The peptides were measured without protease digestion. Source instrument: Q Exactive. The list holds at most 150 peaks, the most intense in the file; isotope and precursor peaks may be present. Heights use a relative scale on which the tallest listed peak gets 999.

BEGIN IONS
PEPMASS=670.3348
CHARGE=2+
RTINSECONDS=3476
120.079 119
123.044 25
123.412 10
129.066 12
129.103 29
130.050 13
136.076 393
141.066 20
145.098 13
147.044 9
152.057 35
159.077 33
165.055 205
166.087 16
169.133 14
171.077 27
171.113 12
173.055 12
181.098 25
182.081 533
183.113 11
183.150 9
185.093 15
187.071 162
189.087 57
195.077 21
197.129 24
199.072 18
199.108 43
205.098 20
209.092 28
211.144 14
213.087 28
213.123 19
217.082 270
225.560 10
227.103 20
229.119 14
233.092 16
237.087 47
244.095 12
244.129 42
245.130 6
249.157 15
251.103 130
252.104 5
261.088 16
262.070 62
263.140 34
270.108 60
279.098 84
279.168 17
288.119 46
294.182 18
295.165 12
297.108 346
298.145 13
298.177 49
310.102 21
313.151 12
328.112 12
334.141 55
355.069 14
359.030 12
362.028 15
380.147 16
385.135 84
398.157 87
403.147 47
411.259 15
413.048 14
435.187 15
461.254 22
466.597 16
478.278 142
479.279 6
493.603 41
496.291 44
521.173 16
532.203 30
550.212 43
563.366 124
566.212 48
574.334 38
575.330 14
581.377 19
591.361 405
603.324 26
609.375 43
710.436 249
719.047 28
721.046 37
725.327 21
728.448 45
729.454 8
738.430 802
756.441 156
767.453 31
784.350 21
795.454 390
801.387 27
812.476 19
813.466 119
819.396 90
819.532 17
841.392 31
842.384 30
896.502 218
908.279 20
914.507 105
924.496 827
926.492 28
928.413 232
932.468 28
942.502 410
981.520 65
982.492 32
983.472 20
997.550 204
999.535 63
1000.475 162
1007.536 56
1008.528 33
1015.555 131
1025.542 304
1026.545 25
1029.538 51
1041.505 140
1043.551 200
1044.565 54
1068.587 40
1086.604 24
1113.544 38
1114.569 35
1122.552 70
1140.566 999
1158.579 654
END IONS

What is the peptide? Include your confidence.
1) EPIRLFGETDY	0.99

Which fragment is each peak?
120.079 = imm F | 136.076 = imm Y | 159.077 = GE-CO internal | 182.081 = y1 | 183.150 = PI-CO internal | 187.071 = GE internal | 189.087 = TD-CO internal | 199.072 = TD-H2O internal | 199.108 = a2 | 205.098 = FG internal | 209.092 = b2-H2O | 211.144 = PI internal | 217.082 = TD internal | 227.103 = b2 | 270.108 = GET-H2O internal | 279.098 = y2-H2O | 288.119 = GET internal | 297.108 = y2 | 334.141 = FGE internal | 380.147 = y3-H2O | 398.157 = y3 | 403.147 = GETD internal | 435.187 = FGET internal | 478.278 = b4-H2O | 479.279 = b4-H2O iso1 | 496.291 = b4 | 566.212 = y5-H2O | 581.377 = a5 | 591.361 = b5-H2O | 609.375 = b5 | 728.448 = a6 | 729.454 = a6 iso1 | 738.430 = b6-H2O | 756.441 = b6 | 795.454 = b7-H2O | 813.466 = b7 | 914.507 = a8 | 924.496 = b8-H2O | 942.502 = b8 | 1000.475 = y8 | 1015.555 = a9 | 1025.542 = b9-H2O | 1026.545 = b9-H2O iso1 | 1043.551 = b9 | 1140.566 = b10-H2O | 1158.579 = b10

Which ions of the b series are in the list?
b2, b4, b5, b6, b7, b8, b9 and b10.